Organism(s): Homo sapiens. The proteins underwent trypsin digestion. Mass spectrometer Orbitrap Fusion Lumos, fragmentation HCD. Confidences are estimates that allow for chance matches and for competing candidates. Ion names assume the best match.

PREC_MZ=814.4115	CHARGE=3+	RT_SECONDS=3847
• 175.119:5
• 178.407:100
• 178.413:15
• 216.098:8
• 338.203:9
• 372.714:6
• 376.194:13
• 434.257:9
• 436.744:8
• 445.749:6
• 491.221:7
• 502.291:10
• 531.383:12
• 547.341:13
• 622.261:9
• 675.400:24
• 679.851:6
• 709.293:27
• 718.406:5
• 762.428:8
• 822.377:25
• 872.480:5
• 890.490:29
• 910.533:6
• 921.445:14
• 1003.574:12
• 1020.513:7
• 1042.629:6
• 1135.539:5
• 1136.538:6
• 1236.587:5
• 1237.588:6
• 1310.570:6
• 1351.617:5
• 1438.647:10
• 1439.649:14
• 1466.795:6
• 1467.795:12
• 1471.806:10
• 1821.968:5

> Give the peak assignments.
- y1, 175.119
- y3, 376.194
- y4, 491.221
- y5, 622.261
- y6, 709.293
- y7, 822.377
- y8, 921.445
- y9, 1020.513
- y10, 1135.539
- y11, 1236.587
- y12, 1351.617
- y13, 1438.647
- b1, 434.257
- b2, 547.341
- b3, 675.400
- b4, 762.428
- b5, 890.490
- b6, 1003.574
- b5-H2O, 872.480
- internal QS, 216.098
- y10+i, 1136.538
- y11+i, 1237.588
- y13+i, 1439.649

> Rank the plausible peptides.
(tmtpro)-ELQSQISDTS(fo)VVLSMDNSR
Confidence: 85%

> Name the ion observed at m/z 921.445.
Ion: y8. m/z: 921.445. Corresponds to the last 8 residues (VLSMDNSR), charge 1+.

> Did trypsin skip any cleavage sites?
None present.

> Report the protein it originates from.
Keratin, type II cytoskeletal 7 (KRT7, P08729), residues 235 to 253 (other genes whose proteins hold it: 1).

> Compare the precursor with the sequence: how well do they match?
Compared with the calculated m/z (814.4098), the error amounts to +2.1 ppm.